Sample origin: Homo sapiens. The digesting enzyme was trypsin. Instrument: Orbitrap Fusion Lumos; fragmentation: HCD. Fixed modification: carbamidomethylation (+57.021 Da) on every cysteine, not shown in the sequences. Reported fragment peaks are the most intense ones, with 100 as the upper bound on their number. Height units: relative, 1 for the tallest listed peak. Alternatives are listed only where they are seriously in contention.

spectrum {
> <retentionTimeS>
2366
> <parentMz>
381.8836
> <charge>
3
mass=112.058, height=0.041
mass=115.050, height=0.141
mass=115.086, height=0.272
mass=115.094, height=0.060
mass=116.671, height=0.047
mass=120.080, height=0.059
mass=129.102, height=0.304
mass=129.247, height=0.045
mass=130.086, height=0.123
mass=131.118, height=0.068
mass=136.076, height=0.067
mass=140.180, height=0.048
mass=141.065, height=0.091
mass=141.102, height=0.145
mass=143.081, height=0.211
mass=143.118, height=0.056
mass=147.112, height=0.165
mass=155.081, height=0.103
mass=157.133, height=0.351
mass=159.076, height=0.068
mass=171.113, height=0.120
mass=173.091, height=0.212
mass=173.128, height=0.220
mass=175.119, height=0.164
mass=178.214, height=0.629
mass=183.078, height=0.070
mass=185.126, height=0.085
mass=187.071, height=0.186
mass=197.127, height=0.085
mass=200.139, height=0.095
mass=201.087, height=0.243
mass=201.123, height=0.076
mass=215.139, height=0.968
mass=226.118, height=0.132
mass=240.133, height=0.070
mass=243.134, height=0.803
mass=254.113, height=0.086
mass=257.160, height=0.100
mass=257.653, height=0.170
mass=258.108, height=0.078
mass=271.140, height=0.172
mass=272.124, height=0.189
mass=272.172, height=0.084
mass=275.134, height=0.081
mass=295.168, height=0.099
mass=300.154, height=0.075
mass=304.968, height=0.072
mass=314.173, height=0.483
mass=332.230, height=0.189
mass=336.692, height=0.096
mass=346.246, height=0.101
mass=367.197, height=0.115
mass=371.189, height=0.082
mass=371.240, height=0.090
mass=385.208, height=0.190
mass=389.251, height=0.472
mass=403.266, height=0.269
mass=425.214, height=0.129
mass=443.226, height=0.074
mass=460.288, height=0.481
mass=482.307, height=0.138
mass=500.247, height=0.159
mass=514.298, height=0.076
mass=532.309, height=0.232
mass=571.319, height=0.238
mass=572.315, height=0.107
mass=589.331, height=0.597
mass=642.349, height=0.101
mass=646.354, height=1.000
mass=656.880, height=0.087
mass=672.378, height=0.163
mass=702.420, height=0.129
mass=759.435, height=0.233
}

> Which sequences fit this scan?
LEAALGEAK[+114.0429]K
Est. probability: 99%

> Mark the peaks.
147.112 is y1, 389.251 is y2, 460.288 is y3, 589.331 is y4, 295.168 is y4^2+, 646.354 is y5, 759.435 is y6, 243.134 is b2, 314.173 is b3, 385.208 is b4, 129.102 is y1-H2O, 130.086 is y1-NH3, 371.240 is y2-H2O, 571.319 is y4-H2O, 367.197 is b4-H2O, 215.139 is a2, 115.086 is internal AA-CO, 143.081 is internal AA, 143.118 is internal LG-CO, 159.076 is internal GE-CO, 171.113 is internal LG, 173.091 is internal EA-CO, 183.078 is internal EA-H2O, 187.071 is internal GE, 201.087 is internal EA, 254.113 is internal EAA-H2O, 258.108 is internal GEA, 272.124 is internal EAA, 300.154 is internal LGE, 425.214 is internal EAK[+114.0429]-H2O, 443.226 is internal EAK[+114.0429], 500.247 is internal GEAK[+114.0429]

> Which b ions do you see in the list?
b2, b3 and b4.

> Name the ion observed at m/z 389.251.
m/z 389.251: y2, the last 2 residues (KK), charge 1+.

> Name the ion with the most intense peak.
The peak at m/z 646.354 belongs to y5, i.e. the last 5 residues (GEAKK), charge 1+.